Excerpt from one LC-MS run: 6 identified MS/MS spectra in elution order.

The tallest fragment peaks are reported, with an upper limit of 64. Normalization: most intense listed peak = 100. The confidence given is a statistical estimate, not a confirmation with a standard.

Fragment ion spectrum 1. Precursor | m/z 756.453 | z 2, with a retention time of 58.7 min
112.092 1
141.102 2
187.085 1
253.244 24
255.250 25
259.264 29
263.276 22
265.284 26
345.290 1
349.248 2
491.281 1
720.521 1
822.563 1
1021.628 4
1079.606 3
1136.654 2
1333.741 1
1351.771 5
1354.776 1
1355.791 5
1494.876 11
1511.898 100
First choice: (tmtpro)-ADAETLRK(tmtpro)
Probability correct: 0.90
Mods: a TMTpro tag on the N-terminus and a TMTpro tag on K8
Chemical formula: C53[13C]14H116N14[15N]4O20
Assigned peaks: 1021.628 = y6+, 1136.654 = y7+, 491.281 = b2+, 1511.898 = p+

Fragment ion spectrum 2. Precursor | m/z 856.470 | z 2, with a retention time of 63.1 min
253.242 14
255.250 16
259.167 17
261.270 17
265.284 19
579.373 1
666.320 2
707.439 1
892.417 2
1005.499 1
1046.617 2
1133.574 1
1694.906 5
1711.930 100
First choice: (tmtpro)-NC(cam)SPELQQK(tmtpro)
Probability correct: 0.90
Mods: a TMTpro tag on the N-terminus, carbamidomethylation on C2 and a TMTpro tag on K9
Chemical formula: C60[13C]14H124N16[15N]4O23S
Assigned peaks: 579.373 = y2+, 707.439 = y3+, 1046.617 = y6+, 666.320 = b3+, 892.417 = b5+, 1005.499 = b6+, 1711.930 = p+

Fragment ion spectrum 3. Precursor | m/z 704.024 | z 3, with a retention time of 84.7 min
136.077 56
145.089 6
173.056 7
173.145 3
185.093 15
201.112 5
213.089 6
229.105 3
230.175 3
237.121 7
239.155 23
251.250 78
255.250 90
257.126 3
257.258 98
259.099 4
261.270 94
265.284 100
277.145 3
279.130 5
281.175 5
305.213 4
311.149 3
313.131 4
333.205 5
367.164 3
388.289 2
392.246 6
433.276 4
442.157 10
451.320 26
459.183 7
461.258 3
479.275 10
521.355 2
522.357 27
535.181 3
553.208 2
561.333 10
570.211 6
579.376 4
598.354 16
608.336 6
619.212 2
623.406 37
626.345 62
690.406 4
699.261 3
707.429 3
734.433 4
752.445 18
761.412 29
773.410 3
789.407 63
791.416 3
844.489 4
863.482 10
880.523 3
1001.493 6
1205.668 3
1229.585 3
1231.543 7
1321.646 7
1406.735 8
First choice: (tmtpro)-SSFYPDGGDQETAK(tmtpro)
Probability correct: 0.99
Mods: a TMTpro tag on the N-terminus and a TMTpro tag on K14
Chemical formula: C80[13C]14H142N18[15N]4O32
Assigned peaks: 451.320 = y1+, 522.357 = y2+, 623.406 = y3+, 752.445 = y4+, 1321.646 = y10+, 392.246 = b1+, 479.275 = b2+, 626.345 = b3+, 789.407 = b4+, 1001.493 = b6+, 734.433 = y4-H2O+, 863.482 = y5-NH3+, 608.336 = b3-H2O+, 598.354 = a3+, 761.412 = a4+, 442.157 = int PDGGD, 570.211 = int PDGGDQ, 136.077 = imm. Y, 305.213 = whole tag

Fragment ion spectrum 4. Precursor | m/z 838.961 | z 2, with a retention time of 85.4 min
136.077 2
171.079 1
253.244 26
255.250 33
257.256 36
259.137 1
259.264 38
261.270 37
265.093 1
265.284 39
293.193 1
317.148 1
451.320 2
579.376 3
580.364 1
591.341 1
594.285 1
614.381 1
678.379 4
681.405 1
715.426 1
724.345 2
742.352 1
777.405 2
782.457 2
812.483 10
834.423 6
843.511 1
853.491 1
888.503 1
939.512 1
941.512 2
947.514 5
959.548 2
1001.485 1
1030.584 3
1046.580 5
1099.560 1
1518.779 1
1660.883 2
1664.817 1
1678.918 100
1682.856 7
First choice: (tmtpro)-EC(cam)EIYVQK(tmtpro)
Probability correct: 0.90
Mods: a TMTpro tag on the N-terminus, carbamidomethylation on C2 and a TMTpro tag on K8
Chemical formula: C62[13C]14H123N13[15N]4O22S
Assigned peaks: 451.320 = y1+, 579.376 = y2+, 594.285 = b2+, 136.077 = imm. Y

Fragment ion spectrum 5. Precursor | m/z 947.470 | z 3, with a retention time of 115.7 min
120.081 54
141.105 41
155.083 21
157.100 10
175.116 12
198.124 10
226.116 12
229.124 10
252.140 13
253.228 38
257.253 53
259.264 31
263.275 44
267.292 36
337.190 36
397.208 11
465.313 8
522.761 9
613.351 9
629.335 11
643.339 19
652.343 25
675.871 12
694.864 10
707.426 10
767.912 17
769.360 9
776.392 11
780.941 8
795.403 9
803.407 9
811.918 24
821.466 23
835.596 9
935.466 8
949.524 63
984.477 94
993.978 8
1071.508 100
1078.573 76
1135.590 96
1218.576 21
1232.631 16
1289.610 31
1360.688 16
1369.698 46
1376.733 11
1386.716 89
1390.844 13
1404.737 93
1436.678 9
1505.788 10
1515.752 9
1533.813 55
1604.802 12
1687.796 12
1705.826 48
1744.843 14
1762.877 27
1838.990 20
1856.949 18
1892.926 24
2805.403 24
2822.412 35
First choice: (tmtpro)-LTSTNQEGPATFAFSPEEQQTPR
Probability correct: 0.99
Mods: a TMTpro tag on the N-terminus
Chemical formula: C117[13C]7H191N31[15N]2O43
Assigned peaks: 175.116 = y1+, 629.335 = y5+, 984.477 = y8+, 1071.508 = y9+, 1218.576 = y10+, 1289.610 = y11+, 1436.678 = y12+, 769.360 = y13++, 1705.826 = y15+, 707.426 = b4+, 821.466 = b5+, 949.524 = b6+, 1078.573 = b7+, 1135.590 = b8+, 1232.631 = b9+, 1404.737 = b11+, 1856.949 = b15+, 1687.796 = y15-H2O+, 1744.843 = y16-H2O+, 1386.716 = b11-H2O+, 1604.802 = b13-H2O+, 1376.733 = a11+, 155.083 = int GP, 226.116 = int GPA, 120.081 = imm. F

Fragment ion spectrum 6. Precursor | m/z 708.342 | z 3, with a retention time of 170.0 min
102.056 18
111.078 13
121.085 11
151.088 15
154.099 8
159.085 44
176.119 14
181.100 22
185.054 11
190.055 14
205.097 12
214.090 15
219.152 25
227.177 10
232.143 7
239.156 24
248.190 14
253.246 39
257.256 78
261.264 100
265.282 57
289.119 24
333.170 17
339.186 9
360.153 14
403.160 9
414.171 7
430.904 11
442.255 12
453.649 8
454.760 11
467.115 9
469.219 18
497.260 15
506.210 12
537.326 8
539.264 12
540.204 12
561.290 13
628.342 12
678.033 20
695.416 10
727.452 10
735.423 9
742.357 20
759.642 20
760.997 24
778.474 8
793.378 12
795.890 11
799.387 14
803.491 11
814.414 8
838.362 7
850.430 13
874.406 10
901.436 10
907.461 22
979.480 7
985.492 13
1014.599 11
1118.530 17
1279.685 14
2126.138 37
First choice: (ac)-M(ox)VNPTVFFDISADGEPLGR
Probability correct: 0.90
Mods: acetylation on the N-terminus and oxidation on M1
Chemical formula: C94H143N23O31S
Assigned peaks: 232.143 = y2+, 628.342 = y6+, 814.414 = y8+, 901.436 = y9+, 190.055 = b1+, 289.119 = b2+, 403.160 = b3+, 102.056 = imm. E

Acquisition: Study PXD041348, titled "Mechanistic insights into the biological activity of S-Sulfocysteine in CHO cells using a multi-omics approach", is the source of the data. Sample organism: Cricetulus griseus. Recorded for this sample: run type: fraction series; strain: CHO-K1 GS; material: cells; extract: tryptic peptides, high pH reversed-phase fraction; fraction: fraction 2. The proteins were cleaved with trypsin. The peptides were measured on timsTOF Pro.